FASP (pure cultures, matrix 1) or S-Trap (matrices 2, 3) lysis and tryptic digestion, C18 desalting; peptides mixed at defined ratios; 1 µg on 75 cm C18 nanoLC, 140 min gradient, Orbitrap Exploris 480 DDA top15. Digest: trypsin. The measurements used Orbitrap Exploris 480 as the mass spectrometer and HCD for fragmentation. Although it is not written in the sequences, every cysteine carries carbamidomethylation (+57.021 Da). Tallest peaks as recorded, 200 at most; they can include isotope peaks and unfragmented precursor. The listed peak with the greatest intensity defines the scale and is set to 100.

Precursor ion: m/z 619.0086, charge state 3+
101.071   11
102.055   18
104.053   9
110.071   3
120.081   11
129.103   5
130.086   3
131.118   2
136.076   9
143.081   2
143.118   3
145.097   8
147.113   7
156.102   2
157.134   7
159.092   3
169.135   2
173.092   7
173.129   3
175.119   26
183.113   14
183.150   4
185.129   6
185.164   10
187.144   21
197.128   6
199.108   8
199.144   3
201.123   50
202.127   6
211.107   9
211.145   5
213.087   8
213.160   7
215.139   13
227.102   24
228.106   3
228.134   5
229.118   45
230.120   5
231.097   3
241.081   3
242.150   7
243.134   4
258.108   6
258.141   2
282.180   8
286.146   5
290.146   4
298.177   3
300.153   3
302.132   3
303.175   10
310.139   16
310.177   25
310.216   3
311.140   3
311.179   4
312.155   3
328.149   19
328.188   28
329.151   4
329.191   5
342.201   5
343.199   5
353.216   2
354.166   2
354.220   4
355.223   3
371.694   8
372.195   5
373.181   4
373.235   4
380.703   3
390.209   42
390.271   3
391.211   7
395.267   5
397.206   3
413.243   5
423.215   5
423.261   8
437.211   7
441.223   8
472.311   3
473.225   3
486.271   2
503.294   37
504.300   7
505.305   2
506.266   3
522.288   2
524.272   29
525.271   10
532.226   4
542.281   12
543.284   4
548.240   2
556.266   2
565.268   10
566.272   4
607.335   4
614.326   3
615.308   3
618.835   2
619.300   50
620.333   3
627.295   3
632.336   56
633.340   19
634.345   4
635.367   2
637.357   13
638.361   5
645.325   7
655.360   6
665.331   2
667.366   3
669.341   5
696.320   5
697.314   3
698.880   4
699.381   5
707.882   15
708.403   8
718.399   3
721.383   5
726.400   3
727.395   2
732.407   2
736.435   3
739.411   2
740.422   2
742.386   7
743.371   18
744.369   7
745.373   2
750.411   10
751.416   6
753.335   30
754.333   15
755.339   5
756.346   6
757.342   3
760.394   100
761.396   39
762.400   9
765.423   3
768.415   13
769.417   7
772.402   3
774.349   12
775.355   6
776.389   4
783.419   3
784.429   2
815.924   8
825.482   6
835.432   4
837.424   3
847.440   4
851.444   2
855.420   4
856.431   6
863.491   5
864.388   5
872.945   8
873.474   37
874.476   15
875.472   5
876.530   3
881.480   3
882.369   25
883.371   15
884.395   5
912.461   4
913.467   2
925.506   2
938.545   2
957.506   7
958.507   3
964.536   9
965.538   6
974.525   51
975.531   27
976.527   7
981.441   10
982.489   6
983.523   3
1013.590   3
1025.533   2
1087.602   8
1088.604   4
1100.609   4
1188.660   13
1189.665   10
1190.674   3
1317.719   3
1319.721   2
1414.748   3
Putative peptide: EVVLPETITIQELSQR
Conf.: 0.99
Mods: none
Matched intensity: 62%
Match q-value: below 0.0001
Residues whose order the peaks leave open: P5-E6
Annotated peaks: 175.119 (y1), 303.175 (y2), 390.209 (y3), 503.294 (y4), 632.336 (y5), 760.394 (y6), 380.703 (y6^2), 873.474 (y7), 974.525 (y8), 1087.602 (y9), 1188.660 (y10), 1414.748 (y12), 707.882 (y12^2), 863.491 (y15^2), 229.118 (b2), 328.188 (b3), 667.366 (b6), 768.415 (b7), 373.181 (y3-17), 486.271 (y4-17), 614.326 (y5-18), 615.308 (y5-17), 742.386 (y6-18), 743.371 (y6-17), 371.694 (y6-18^2), 957.506 (y8-17), 698.880 (y12-18^2), 211.107 (b2-18), 310.177 (b3-18), 423.261 (b4-18), 964.536 (b9-18), 102.055 (a1), 201.123 (a2), 740.422 (a7), 183.150 (internal LP-28), 185.164 (internal VL-28), 187.144 (internal TI-28), 197.128 (internal TI-18), 199.108 (internal PE-28), 199.144 (internal VV), 211.145 (internal LP), 213.087 (internal ET-18), 213.160 (internal VL), 215.139 (internal TI), 227.102 (internal PE), 231.097 (internal ET), 242.150 (internal IQ), 243.134 (internal EL), 258.108 (internal QE), 310.139 (internal PET-18), 328.149 (internal PET), 343.199 (internal TIQ), 542.281 (internal PETIT), 101.071 (Q immonium), 202.127 (a2 iso1), 228.106 (internal PE iso1), 230.120 (b2 iso1), 311.140 (internal PET-18 iso1), 311.179 (b3-18 iso1), 329.151 (internal PET iso1), 329.191 (b3 iso1), 372.195 (y6-18^2 iso1), 391.211 (y3 iso1), 504.300 (y4 iso1), 505.305 (y4 iso2), 543.284 (internal PETIT iso1), 633.340 (y5 iso1), 634.345 (y5 iso2), 699.381 (y12-18^2 iso1), 744.369 (y6-17 iso1), 745.373 (y6-17 iso2), 761.396 (y6 iso1), 762.400 (y6 iso2), 769.417 (b7 iso1), 874.476 (y7 iso1), 875.472 (y7 iso2), 958.507 (y8-17 iso1), 965.538 (b9-18 iso1), 975.531 (y8 iso1), 976.527 (y8 iso2), 1088.604 (y9 iso1), 1189.665 (y10 iso1), 1190.674 (y10 iso2)
Likely co-fragmented peptide: TAETELEVVEGMQFDR/3 at m/z 618.62, with 173.092 (b2), 290.146 (y2), 302.132 (b3), 437.211 (y3), 532.226 (b5), 753.335 (y6), 774.349 (b7), 981.441 (y8)